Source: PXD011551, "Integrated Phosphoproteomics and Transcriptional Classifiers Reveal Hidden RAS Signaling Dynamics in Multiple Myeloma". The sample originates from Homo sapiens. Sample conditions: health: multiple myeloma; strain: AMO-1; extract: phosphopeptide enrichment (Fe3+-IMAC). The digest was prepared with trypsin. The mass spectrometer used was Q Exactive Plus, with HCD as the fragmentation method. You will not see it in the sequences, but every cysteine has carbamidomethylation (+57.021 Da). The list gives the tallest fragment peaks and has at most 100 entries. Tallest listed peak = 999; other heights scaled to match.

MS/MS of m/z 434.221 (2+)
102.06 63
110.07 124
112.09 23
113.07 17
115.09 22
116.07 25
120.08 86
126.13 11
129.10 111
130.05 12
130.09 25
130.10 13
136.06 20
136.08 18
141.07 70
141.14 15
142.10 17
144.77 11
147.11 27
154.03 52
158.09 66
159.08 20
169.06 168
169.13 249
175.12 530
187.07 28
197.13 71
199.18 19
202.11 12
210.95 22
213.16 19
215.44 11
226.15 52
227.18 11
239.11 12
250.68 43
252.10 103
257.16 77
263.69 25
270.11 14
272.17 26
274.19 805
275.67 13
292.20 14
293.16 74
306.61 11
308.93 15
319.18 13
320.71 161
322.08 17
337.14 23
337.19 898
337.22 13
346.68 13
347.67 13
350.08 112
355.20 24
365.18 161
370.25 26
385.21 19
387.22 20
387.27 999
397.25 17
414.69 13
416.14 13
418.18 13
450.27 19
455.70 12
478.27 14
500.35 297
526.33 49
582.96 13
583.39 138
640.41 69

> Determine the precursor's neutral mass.
Applying (m/z − 1.00728) × 2 yields 866.427 Da.

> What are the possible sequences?
EGT[Phospho]LIVR (confidence 99%)

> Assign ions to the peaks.
387.27 is y3, 274.19 is y2, 175.12 is y1, 500.35 is y4, 169.06 is b2-H2O, 320.71 is y6-H3PO4++, 583.39 is y5-H3PO4, 350.08 is b3-H2O, 257.16 is y2-NH3, 640.41 is y6-H3PO4, 158.09 is y1-NH3, 102.06 is a1, 250.68 is y4++, 187.07 is b2, 370.25 is y3-NH3, 112.09 is imm(R-NH3), 159.08 is a2, 199.18 is int(LI-CO), 213.16 is int(IV), 292.20 is y5-H3PO4++, 270.11 is b3-H3PO4, 227.18 is int(LI)

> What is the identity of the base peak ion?
m/z 387.27: y3, the last 3 residues (IVR), charge 1+.

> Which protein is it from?
Ryanodine receptor 3 (RYR3, Q15413), residues 3713 to 3719; the same sequence is also encoded elsewhere (other genes: 1).

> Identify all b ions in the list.
b2.